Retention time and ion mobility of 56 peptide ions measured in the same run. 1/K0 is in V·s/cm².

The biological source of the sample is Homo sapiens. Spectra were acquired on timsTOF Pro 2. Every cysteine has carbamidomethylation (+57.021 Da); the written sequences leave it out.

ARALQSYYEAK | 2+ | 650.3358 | 11.9 min | 0.956
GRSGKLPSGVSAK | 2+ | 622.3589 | 7.9 min | 0.934
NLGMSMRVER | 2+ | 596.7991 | 15.8 min | 0.917
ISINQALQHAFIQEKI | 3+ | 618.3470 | 42.4 min | 0.840
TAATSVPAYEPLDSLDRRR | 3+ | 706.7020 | 25.8 min | 0.871
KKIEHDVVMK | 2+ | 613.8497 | 7.6 min | 0.910
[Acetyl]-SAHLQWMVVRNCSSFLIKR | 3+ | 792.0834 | 38.1 min | 1.006
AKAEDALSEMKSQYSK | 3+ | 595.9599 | 16.9 min | 0.865
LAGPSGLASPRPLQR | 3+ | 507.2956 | 20.4 min | 0.836
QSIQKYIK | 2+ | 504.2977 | 10.7 min | 0.864
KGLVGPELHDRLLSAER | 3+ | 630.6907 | 21.4 min | 0.914
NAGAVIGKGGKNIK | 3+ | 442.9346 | 8.0 min | 0.809
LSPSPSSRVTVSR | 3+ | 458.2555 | 11.5 min | 0.725
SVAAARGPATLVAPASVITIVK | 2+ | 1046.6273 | 41.6 min | 1.286
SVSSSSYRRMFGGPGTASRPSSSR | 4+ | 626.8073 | 13.2 min | 0.908
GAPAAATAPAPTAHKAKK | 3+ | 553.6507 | 7.6 min | 0.835
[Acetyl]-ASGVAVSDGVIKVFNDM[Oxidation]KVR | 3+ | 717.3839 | 38.6 min | 0.966
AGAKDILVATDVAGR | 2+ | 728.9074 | 23.7 min | 1.002
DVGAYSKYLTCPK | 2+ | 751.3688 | 24.8 min | 1.061
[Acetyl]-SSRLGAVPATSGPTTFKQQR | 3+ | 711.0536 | 21.2 min | 0.936
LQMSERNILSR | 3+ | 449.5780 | 19.2 min | 0.756
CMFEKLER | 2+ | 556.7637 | 16.0 min | 0.894
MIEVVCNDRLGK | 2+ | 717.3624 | 19.7 min | 1.000
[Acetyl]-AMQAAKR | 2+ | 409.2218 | 8.4 min | 0.768
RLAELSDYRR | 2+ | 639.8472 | 11.3 min | 0.944
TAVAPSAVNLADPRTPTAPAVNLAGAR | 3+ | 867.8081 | 35.4 min | 0.985
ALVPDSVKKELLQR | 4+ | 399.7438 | 27.3 min | 0.786
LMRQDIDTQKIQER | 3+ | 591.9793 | 13.0 min | 0.869
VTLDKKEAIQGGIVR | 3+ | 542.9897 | 16.4 min | 0.841
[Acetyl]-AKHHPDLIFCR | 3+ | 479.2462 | 16.4 min | 0.770
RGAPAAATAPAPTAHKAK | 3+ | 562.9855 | 7.7 min | 0.914
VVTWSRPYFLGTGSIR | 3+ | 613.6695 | 36.9 min | 0.835
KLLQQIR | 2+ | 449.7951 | 10.9 min | 0.821
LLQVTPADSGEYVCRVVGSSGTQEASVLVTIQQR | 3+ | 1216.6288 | 45.3 min | 1.206
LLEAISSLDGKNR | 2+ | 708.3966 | 25.6 min | 1.044
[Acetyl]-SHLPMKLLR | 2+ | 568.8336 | 25.6 min | 0.925
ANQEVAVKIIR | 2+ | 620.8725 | 16.5 min | 0.943
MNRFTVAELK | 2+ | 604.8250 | 19.5 min | 0.947
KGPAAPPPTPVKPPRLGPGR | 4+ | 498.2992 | 17.2 min | 0.852
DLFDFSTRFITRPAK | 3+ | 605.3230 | 41.9 min | 0.840
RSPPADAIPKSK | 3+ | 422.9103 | 8.2 min | 0.783
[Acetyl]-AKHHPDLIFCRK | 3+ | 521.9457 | 11.9 min | 0.811
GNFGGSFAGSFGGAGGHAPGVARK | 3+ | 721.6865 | 22.1 min | 0.942
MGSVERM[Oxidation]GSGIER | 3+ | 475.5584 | 9.2 min | 0.747
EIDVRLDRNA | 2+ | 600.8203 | 16.5 min | 0.897
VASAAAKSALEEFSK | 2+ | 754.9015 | 21.8 min | 1.051
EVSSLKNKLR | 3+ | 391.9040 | 8.8 min | 0.725
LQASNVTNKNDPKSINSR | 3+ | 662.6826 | 9.3 min | 0.917
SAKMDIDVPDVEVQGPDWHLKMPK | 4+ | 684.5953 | 39.5 min | 0.912
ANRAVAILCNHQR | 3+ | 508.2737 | 10.7 min | 0.824
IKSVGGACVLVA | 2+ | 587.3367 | 24.6 min | 0.922
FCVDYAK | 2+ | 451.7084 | 16.6 min | 0.812
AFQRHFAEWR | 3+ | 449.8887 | 14.2 min | 0.764
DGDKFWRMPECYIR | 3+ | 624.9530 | 33.0 min | 0.824
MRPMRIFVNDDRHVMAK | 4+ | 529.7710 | 17.3 min | 0.821
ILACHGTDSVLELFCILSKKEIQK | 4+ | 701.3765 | 47.0 min | 0.916